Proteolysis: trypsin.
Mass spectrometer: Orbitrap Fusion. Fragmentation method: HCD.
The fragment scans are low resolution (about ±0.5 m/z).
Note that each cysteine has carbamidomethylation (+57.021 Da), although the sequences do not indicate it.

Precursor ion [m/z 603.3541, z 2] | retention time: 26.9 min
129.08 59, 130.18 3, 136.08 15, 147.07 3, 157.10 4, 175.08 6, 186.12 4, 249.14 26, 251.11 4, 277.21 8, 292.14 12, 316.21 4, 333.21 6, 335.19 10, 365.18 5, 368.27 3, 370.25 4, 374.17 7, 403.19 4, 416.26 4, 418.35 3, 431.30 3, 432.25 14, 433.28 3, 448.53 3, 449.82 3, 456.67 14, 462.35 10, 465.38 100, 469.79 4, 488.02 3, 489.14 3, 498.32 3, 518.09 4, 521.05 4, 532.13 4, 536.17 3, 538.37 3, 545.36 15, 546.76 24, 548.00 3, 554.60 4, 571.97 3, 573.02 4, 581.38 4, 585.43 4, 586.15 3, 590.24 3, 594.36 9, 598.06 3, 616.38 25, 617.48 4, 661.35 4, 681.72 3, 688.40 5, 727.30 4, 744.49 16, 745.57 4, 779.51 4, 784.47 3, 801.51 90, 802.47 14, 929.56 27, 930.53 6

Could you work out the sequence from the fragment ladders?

The 2+ precursor ion, m/z 603.3541, has neutral mass 1204.694 Da.

y ladder, starting at 19.018 for water plus a proton, read from the C-terminus:
y1 175.08: +156.06 = R
y3 333.21: +158.13 = a gap consistent with A + S, or G + T
y4 432.25: +99.04 = V
y5 545.36: +113.11 = L/I
y6 616.38: +71.02 = A
y7 744.49: +128.11 = K/Q
y8 801.51: +57.02 = G
y9 929.56: +128.05 = K/Q
MH+ - last y ion: 276.14 = a gap consistent with E + F, or E + M(+15.99), or L/I + Y

b series (read from the N-terminus; start 1.007, a proton):
b2 277.21: +276.20 = a gap consistent with E + F, or E + M(+15.99), or L/I + Y
b4 462.35: +185.14 = a gap consistent with A + N, or G + K/Q
b6 661.35: +199.00 = a gap consistent with A + K/Q

Partial sequence: <276.20>(K/Q)G(K/Q)ALV<158.13>R. Read L as L or I.

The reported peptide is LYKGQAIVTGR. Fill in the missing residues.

276.20 = LY (calculated 276.147)
158.13 = TG (calculated 158.069)
Peptide mass: 1204.693 Da (calculated).

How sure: confident
What each peak is:
- 175.08: y(1)
- 333.21: y(3)
- 432.25: y(4)
- 545.36: y(5)
- 616.38: y(6)
- 744.49: y(7)
- 801.51: y(8)
- 929.56: y(9)
- 465.38: y(9)^2+
- 546.76: y(10)^2+
- 277.21: b(2)
- 462.35: b(4)
- 661.35: b(6)
- 157.10: y(1)-H2O
- 316.21: y(3)-NH3
- 784.47: y(8)-NH3
- 249.14: a(2)
- 594.36: parent-H2O^2+
- 136.08: imm(Y)
- 433.28: y(4) iso1
- 617.48: y(6) iso1
- 745.57: y(7) iso1
- 802.47: y(8) iso1
- 930.53: y(9) iso1